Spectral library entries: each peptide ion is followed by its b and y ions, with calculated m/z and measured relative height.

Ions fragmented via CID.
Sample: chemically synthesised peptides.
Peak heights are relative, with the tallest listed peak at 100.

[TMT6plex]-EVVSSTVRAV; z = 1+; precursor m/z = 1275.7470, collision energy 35
359.213 4 b1
444.293 3 y4
458.281 17 b2
545.341 3 y5
557.350 26 b3
632.373 5 y6
644.382 17 b4
719.405 5 y7
731.414 12 b5
818.473 10 y8
832.461 25 b6
917.541 100 y9
931.530 26 b7
1087.631 59 b8
1158.668 22 b9

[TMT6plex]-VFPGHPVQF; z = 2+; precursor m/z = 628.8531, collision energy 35
294.145 13 y2
329.239 6 b1
384.224 30 b5 2+
393.213 1 y3
432.750 11 b6 2+
476.307 14 b2
482.284 68 b7 2+
490.266 51 y4
546.314 93 b8 2+
573.360 2 b3
767.440 100 b5
781.399 7 y7
864.493 1 b6
928.468 3 y8
963.561 18 b7

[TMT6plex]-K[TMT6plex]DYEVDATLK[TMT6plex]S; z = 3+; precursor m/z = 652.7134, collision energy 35
294.218 2 b1 2+
351.731 32 b2 2+
433.263 6 b3 2+
463.308 15 y2
497.784 38 b4 2+
546.311 3 y8 2+
547.318 19 b5 2+
576.392 12 y3
587.428 5 b1
604.832 100 b6 2+
640.350 12 b7 2+
677.440 12 y4
690.874 17 b8 2+
702.455 2 b2
747.416 7 b9 2+
748.477 30 y5
863.504 14 y6
865.518 3 b3
962.572 10 y7
994.561 2 b4
1091.615 1 y8
1093.629 2 b5
1208.656 1 b6
1254.678 6 y9

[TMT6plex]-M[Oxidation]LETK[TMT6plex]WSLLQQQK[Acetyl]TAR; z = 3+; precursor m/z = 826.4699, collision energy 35
246.156 3 y2
347.204 11 y3
377.206 16 b1
387.217 4 y6 2+
451.246 2 y7 2+
490.290 10 b2
507.788 41 y8 2+
517.309 18 y4
539.323 17 b5 2+
564.330 3 y9 2+
607.846 4 y10 2+
619.332 18 b3
632.362 24 b6 2+
645.368 40 y5
675.878 48 b7 2+
700.886 89 y11 2+
720.380 5 b4
732.420 68 b8 2+
773.426 66 y6
788.962 42 b9 2+
852.992 48 b10 2+
879.515 24 y12 2+
901.485 79 y7
917.021 37 b11 2+
930.039 68 y13 2+
981.050 16 b12 2+
994.560 58 y14 2+
1014.569 71 y8
1051.102 100 y15 2+
1066.103 20 b13 2+
1077.638 6 b5
1116.627 16 b14 2+
1127.653 75 y9
1152.145 29 b15 2+
1214.685 48 y10
1263.717 2 b6
1400.765 27 y11
1463.833 2 b8
1576.917 2 b9
1704.976 2 b10

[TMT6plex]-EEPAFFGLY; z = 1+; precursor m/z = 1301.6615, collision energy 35
488.255 20 b2
585.308 7 b3
656.345 16 b4
717.361 2 y6
803.414 35 b5
814.413 11 y7
943.456 2 y8
950.482 42 b6
1007.504 50 b7
1120.588 100 b8

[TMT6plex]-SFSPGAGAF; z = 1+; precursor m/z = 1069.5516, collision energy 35
317.202 5 b1
464.271 38 b2
519.256 44 y6
551.303 100 b3
606.288 8 y7
648.355 3 b4
705.377 33 b5
753.357 2 y8
776.414 73 b6
833.435 68 b7
904.473 100 b8

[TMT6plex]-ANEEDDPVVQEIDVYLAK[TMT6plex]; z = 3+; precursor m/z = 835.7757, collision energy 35
301.207 6 b1
376.276 98 y1
447.313 100 y2
469.281 4 y6 2+
525.823 4 y7 2+
544.293 9 b3
560.397 40 y3
590.345 6 y8 2+
654.374 4 y9 2+
673.335 4 b4
703.908 15 y10 2+
723.460 68 y4
753.442 6 y11 2+
788.362 9 b5
822.529 17 y5
859.482 9 y13 2+
903.389 30 b6
937.556 15 y6
1000.442 4 b7
1046.038 2 y16 2+
1050.640 9 y7
1099.510 13 b8
1103.060 6 y17 2+
1179.682 4 y8
1198.579 26 b9
1326.637 6 b10
1568.764 4 b12
1782.859 2 b14

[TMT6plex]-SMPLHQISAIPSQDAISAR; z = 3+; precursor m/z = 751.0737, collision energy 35
333.188 1 y3
398.223 5 b5 2+
446.272 1 y4
448.243 3 b2
462.252 32 b6 2+
472.743 3 y9 2+
517.309 3 y5
518.794 36 b7 2+
529.285 3 y10 2+
545.295 2 b3
562.310 16 b8 2+
564.804 1 y11 2+
597.829 29 b9 2+
632.336 4 y6
654.371 66 b10 2+
658.380 19 b4
664.862 2 y13 2+
702.897 4 b11 2+
728.891 14 y14 2+
760.395 2 y7
795.438 10 b5
797.421 5 y15 2+
810.443 2 b13 2+
847.427 3 y8
853.963 1 y16 2+
867.956 4 b14 2+
902.489 2 y17 2+
903.474 2 b15 2+
923.497 2 b6
944.480 100 y9
960.017 3 b16 2+
1003.533 2 b17 2+
1036.581 1 b7
1039.051 5 b18 2+
1057.564 11 y10
1128.601 5 y11
1215.633 10 y12
1307.734 2 b10
1328.717 4 y13

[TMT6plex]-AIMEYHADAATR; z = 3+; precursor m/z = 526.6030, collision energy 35
175.119 4 y1
276.167 3 y2
301.207 19 b1
302.656 4 y6 2+
347.204 4 y3
371.186 47 y7 2+
414.291 7 b2
418.241 39 y4
452.717 59 y8 2+
487.752 72 b6 2+
517.239 10 y9 2+
533.268 26 y5
545.332 9 b3
580.784 33 b8 2+
582.759 2 y10 2+
604.305 100 y6
616.303 13 b9 2+
639.301 9 y11 2+
651.821 5 b10 2+
674.374 79 b4
702.345 6 b11 2+
741.364 14 y7
837.438 57 b5
904.427 3 y8

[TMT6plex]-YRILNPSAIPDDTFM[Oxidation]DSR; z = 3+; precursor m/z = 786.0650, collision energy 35
262.151 22 y2
445.276 9 b5 2+
493.803 4 b6 2+
537.319 30 b7 2+
550.222 35 y9 2+
572.837 96 b8 2+
606.764 4 y10 2+
629.379 100 b9 2+
671.282 9 y5
735.419 30 b11 2+
772.329 17 y6
792.933 39 b12 2+
843.457 9 b13 2+
887.356 22 y7
889.546 13 b5
990.509 4 b15 2+
1002.383 9 y8
1048.022 70 b16 2+
1091.538 4 b17 2+
1099.436 96 y9
1144.668 26 b8
1257.752 35 b9

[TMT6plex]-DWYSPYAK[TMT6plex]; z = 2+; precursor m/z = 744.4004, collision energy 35
345.197 50 b1
376.276 22 y1
447.313 18 y2
531.276 36 b2
572.305 1 y7 2+
610.376 6 y3
694.340 55 b3
707.429 100 y4
781.372 64 b4
794.461 66 y5
878.425 1 b5
957.524 41 y6
1041.488 14 b6
1112.525 17 b7
1143.604 40 y7